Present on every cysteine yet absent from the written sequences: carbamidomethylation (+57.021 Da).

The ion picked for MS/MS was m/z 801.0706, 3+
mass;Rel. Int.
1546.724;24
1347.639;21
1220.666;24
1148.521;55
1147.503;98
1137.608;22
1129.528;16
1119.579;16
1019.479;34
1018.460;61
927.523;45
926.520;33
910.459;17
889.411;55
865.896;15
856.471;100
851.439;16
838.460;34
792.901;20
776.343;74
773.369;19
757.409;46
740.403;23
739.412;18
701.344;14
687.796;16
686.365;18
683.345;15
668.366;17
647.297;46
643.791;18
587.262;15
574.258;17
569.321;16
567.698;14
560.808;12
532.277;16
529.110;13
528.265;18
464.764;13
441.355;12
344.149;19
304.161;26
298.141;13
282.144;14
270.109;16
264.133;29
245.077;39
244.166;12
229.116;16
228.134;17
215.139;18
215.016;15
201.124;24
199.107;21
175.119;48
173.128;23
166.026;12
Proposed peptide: TPSVTSLAVPTTVEELEDEVER (confidence 0.99)
Elemental formula: C102H169N25O41; Theoretical neutral mass: 2400.1908 Da; Intensity explained: 57%; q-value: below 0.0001; Measured neutral mass: 2400.190 Da; Residues whose order the peaks leave open: T1-P2, S3-L7, P10-T11, T12-V13, E19-V20
Peak identities: b9 (856.471), y9 (1147.503), y6 (776.343), y8 (1018.460), y7 (889.411), y1 (175.119), b8 (757.409), y5 (647.297), ED internal (245.077), b9-H2O (838.460), y2 (304.161), VT internal (201.124), VT-CO internal (173.128), b12-H2O (1137.608), b2 (199.107), y11 (1347.639), y13²⁺ (773.369), b8-H2O (739.412), b7 (686.365), PTTVE internal (528.265), b7-H2O (668.366), y9²⁺ (574.258), VE internal (229.116), y4 (532.277)

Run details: Sample source (organism): Cricetulus griseus. Conditions of this sample: strain: CHO-K1 (monoclonal antibody producing); material: cells; medium: SFM-II; treatment: 37 °C (no shift). Proteins were proteolysed with trypsin. Mass spectrometer Orbitrap Eclipse, fragmentation HCD.